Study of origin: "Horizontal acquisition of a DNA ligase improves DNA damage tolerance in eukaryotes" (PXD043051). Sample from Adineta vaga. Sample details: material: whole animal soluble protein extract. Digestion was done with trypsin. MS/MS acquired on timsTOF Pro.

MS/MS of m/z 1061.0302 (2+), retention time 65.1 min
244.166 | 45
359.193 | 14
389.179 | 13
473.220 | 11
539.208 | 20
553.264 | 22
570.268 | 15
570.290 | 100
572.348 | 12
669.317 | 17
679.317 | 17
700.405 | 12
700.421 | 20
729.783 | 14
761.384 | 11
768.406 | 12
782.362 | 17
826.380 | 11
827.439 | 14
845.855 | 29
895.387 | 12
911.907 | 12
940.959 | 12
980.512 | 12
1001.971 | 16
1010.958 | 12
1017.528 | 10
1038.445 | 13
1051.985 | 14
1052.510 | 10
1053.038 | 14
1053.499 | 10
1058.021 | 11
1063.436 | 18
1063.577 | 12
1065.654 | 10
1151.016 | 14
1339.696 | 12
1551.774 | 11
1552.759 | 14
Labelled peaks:
244.17	y2
359.19	y3
539.21	int. PDPNN[+0.9840]
553.26	y5-NH3
570.29	y5
700.42	b6
782.36	y7
895.39	y8-H2O
1052.51	parent-NH3++
1339.70	b11
1551.77	b13
Peptide: YPLAVRPFYTMPDPNN[+0.9840]PK
Match probability: 75%
Not ruled out: other [25%]